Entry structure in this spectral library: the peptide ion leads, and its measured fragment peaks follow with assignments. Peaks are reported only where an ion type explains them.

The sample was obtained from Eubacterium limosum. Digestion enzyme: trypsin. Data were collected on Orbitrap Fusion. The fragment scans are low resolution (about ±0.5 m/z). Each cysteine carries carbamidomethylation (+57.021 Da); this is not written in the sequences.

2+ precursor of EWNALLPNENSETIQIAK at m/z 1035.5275
331.37, 14 y3+ / 412.18, 31 b3-H2O+ / 483.30, 59 b4-H2O+ /
501.34, 13 b4+ / 596.37, 78 b5-H2O+ / 614.56, 68 b5+ /
699.45, 47 a6+ / 709.48, 41 b6-H2O+ / 710.47, 130 b6-NH3+ /
727.51, 184 b6+ / 728.55, 43 b6+ M+1 / 878.09, 39 y16++ /
1246.73, 26 y11+ / 1325.78, 21 y12-H2O+ / 1326.64, 18 y12-H2O+ M+1 /
1343.72, 999 y12+ / 1344.72, 442 y12+ M+1 / 1456.82, 254 y13+ /
1457.87, 144 y13+ M+1 / 1569.96, 47 y14+ / 1570.96, 24 y14+ M+1 /
1611.88, 40 b14+ / 1612.92, 20 b14+ M+1 / 1852.99, 16 b16+ /
1853.95, 15 b16+ M+1
ID confidence: 99%

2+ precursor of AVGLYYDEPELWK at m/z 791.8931
313.27, 144 a4+ / 333.20, 124 y2+ / 341.30, 170 b4+ /
476.37, 138 a5+ / 504.33, 289 b5+ / 505.43, 41 b5+ M+1 /
575.37, 45 y4+ / 622.11, 176 y9++ / 667.46, 241 b6+ /
668.43, 52 b6+ M+1 / 672.37, 390 y5+ / 673.49, 105 y5+ M+1 /
678.59, 66 y10++ / 707.08, 202 y11++ / 801.50, 160 y6+ /
802.48, 71 y6+ M+1 / 911.48, 151 b8+ / 916.53, 481 y7+ /
917.60, 154 y7+ M+1 / 1079.58, 927 y8+ / 1080.53, 423 y8+ M+1 /
1137.59, 49 b10+ / 1242.64, 999 y9+ / 1243.61, 530 y9+ M+1 /
1250.65, 165 b11+ / 1251.65, 76 b11+ M+1 / 1412.73, 165 y11+ /
1413.79, 88 y11+ M+1 / 1436.69, 224 b12+ / 1437.86, 87 b12+ M+1
ID confidence: 99%

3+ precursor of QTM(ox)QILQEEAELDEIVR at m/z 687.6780
274.18, 240 y2+ / 387.29, 127 y3+ / 494.83, 58 b8++ /
516.16, 115 y4+ / 517.25, 52 y4+ M+1 / 559.26, 297 b9++ /
594.63, 263 b10++ / 600.32, 63 b5-H2O+ / 613.37, 64 y5-H2O+ /
618.21, 239 b5+ / 619.25, 61 b5+ M+1 / 631.30, 470 y5+ /
632.21, 145 y5+ M+1 / 650.18, 75 b11-H2O++ / 659.48, 686 b11++ /
665.58, 410 y11++ / 715.79, 372 b12++ / 731.33, 174 b6+ /
744.33, 214 y6+ / 745.30, 115 y6+ M+1 / 773.56, 89 b13++ /
838.02, 422 b14++ / 859.45, 140 b7+ / 860.51, 73 b7+ M+1 /
873.42, 252 y7+ / 874.42, 71 y7+ M+1 / 894.62, 999 b15++ /
943.79, 477 b16++ / 944.44, 995 y8+
ID confidence: 99%

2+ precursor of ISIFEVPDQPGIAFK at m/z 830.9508
365.28, 65 y3+ / 590.38, 30 b5+ / 632.41, 126 y6+ /
633.54, 38 y6+ M+1 / 661.38, 23 a6+ / 671.35, 180 b6-H2O+ /
689.49, 270 b6+ / 690.50, 58 b6+ M+1 / 730.94, 24 y13++ /
822.08, 37 prec-H2O++ / 972.55, 999 y9+ / 973.54, 513 y9+ M+1 /
1029.61, 82 b9+ / 1030.63, 52 b9+ M+1 / 1071.67, 201 y10+ /
1072.67, 63 y10+ M+1 / 1200.74, 56 y11+ / 1296.72, 110 b12+ /
1297.77, 95 b12+ M+1 / 1347.78, 29 y12+ / 1367.79, 51 b13+ /
1368.76, 46 b13+ M+1 / 1514.89, 23 b14+
ID confidence: 99%

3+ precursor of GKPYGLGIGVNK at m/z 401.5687
129.09, 107 y1-H2O+ / 186.14, 241 b2+ / 265.75, 129 y5++ /
294.43, 514 y6++ / 308.76, 334 b6++ / 360.20, 109 y3+ /
393.84, 807 b8++ / 417.23, 999 y4+ / 418.20, 212 y4+ M+1 /
422.26, 94 b9++ / 503.23, 47 b5+ / 509.37, 383 y10++ /
530.42, 103 y5+ / 587.36, 330 y6+ / 588.25, 143 y6+ M+1 /
616.27, 198 b6+ / 617.35, 77 b6+ M+1 / 673.39, 112 b7+ /
674.43, 46 b7+ M+1
ID confidence: 99%

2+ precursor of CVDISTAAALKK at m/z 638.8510
232.14, 229 a2+ / 260.13, 107 b2+ / 275.11, 72 y2+ /
375.11, 412 b3+ / 388.26, 60 y3+ / 459.27, 94 y4+ /
488.18, 78 b4+ / 530.28, 66 y5+ / 559.30, 70 y11++ /
601.36, 127 y6+ / 630.04, 999 prec-H2O++ / 702.43, 146 y7+ /
703.48, 57 y7+ M+1 / 789.37, 616 y8+ / 790.42, 230 y8+ M+1 /
902.54, 243 y9+ / 903.47, 115 y9+ M+1 / 1017.49, 625 y10+ /
1018.59, 312 y10+ M+1
ID confidence: 99%